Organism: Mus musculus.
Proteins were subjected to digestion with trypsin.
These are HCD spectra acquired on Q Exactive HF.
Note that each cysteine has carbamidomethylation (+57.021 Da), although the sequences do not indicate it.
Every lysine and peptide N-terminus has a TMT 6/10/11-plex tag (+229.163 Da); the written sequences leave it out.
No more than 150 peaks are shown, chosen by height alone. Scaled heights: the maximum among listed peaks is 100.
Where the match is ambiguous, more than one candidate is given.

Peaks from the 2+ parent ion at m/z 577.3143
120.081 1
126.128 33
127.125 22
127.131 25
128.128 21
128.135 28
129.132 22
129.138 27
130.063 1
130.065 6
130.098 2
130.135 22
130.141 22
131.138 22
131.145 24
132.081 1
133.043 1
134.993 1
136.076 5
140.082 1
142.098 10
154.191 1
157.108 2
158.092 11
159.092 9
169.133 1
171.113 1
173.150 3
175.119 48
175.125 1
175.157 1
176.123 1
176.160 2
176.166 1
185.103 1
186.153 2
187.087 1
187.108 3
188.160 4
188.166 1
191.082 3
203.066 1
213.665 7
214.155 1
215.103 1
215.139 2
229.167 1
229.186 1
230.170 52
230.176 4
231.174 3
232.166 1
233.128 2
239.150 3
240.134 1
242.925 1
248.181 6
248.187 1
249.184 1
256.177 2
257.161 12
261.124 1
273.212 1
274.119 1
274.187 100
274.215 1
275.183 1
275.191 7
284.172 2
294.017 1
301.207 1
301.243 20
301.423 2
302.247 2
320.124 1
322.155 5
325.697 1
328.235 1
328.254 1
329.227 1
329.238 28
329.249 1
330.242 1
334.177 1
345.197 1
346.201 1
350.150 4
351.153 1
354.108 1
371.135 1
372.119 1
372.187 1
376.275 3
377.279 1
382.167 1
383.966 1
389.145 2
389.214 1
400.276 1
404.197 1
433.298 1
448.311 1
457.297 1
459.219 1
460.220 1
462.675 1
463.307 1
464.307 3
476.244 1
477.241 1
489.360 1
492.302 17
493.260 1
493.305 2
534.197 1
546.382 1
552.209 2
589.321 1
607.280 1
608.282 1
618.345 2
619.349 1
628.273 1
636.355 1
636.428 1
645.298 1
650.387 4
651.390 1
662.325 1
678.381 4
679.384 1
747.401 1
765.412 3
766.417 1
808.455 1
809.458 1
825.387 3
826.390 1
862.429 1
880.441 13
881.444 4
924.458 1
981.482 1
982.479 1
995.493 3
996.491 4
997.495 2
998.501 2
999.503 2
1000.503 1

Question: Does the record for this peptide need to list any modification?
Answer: No, there is none to report.

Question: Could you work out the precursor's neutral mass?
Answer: Take the m/z, subtract 1.00728, multiply what remains by 2, and you get 1152.614 Da.

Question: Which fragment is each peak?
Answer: tag reporter (126.128); tag reporter (127.125); tag reporter (127.131); tag reporter (128.128); tag reporter (128.135); tag reporter (129.132); tag reporter (129.138); tag reporter (130.135); tag reporter (130.141); tag reporter (131.138); tag reporter (131.145); imm. Y (136.076); y1-H2O (157.108); y1-NH3 (158.092); imm. W (159.092); y1 (175.119); y1 isotope (176.123); int. DV-CO (187.108); int. SD (203.066); int. DV (215.103); intact tag (230.170); intact tag isotope (231.174); y2-H2O (256.177); y2-NH3 (257.161); int. WS (274.119); y2 (274.187); y2 isotope (275.191); a1 (301.243); a1 isotope (302.247); int. YW-CO (322.155); b1 (329.238); b1 isotope (330.242); int. YW (350.150); int. YW isotope (351.153); int. WSD-H2O (371.135); y3-NH3 (372.187); int. WSD (389.145); y3 (389.214); y6-H2O++ (404.197); y4-NH3 (459.219); a2 (464.307); y4 (476.244); b2 (492.302); b2 isotope (493.305); int. YWSD (552.209); y5-NH3 (645.298); a3 (650.387); a3 isotope (651.390); y5 (662.325); b3 (678.381); b3 isotope (679.384); b4-H2O (747.401); b4 (765.412); b4 isotope (766.417); y6 (825.387); y6 isotope (826.390); b5-H2O (862.429); b5 (880.441); b5 isotope (881.444)

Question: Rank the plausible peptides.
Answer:
  VYWSDVR [99%]

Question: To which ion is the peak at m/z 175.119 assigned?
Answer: What appears at m/z 175.119 is y1, namely the last residue (R), charge 1+.

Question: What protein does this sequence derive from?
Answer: Prolow-density lipoprotein receptor-related protein 1 (Lrp1, Q91ZX7), residues 1630 to 1636.

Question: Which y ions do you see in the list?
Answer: y1, y2, y3, y4, y5 and y6.